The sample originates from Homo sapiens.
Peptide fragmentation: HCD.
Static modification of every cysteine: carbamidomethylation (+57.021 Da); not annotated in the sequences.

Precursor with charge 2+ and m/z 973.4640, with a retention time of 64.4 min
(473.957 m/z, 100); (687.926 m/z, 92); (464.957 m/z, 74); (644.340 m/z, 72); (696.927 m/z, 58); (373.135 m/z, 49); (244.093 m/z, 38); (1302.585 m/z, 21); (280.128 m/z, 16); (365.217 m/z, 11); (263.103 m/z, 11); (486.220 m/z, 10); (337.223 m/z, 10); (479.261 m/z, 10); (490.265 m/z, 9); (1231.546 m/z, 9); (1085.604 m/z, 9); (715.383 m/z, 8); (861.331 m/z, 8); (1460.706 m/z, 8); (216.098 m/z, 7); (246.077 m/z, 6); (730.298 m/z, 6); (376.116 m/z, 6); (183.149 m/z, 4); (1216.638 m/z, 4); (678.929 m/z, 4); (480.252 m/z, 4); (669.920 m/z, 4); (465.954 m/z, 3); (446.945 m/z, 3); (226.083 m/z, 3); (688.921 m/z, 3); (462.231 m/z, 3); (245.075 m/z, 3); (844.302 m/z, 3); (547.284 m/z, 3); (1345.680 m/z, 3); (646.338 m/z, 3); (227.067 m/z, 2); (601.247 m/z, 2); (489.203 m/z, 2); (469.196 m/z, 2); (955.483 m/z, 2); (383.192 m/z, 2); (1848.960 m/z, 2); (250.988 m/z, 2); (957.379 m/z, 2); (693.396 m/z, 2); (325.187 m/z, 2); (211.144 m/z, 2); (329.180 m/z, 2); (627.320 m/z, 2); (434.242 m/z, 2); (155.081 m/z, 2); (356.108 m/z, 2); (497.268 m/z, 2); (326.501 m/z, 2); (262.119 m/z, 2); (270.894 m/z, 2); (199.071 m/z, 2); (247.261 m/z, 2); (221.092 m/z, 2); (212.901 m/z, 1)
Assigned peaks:
y2 +NF 280.128
y4 +PI 490.265
y5 +G 547.284
y6 +P 644.340
y7 +A 715.383
y10 +IKE 1085.604
y11 +M 1216.638
y12 +E 1345.680
y13 +D 1460.706
b2 +NE 244.093
b3 +E 373.135
b4 +I 486.220
b5 +D 601.247
b6 +E 730.298
b7 +M 861.331
b10 +IKE 1231.546
b11 +A 1302.585
y2-H2O 262.119
y2-NH3 263.103
y6-NH3 627.320
y9-NH3 955.483
b2-H2O 226.083
b2-NH3 227.067
b3-NH3 356.108
b4-NH3 469.196
b7-NH3 844.302
b8-NH3 957.379
a2 216.098
internal-PG 155.081
internal-PI-CO 183.149
internal-PI 211.144
internal-DE 245.075
internal-PIN 325.187
internal-KEA 329.180
internal-PGPI 365.217
internal-DEM 376.116
internal-PGPIN 479.261
internal-IDEM 489.203
Matches:
1. NEEIDEMIKEAPGPINF, probability 99%
PTMs: none
Calculated mass: 1944.9139 Da
Error: -0.2 ppm
Cleavages seen: 11 of 16
Protein: Myosin regulatory light chain 2, ventricular/cardiac muscle isoform (MYL2, P10916)
Residues: 63-79
Protein's organism: Homo sapiens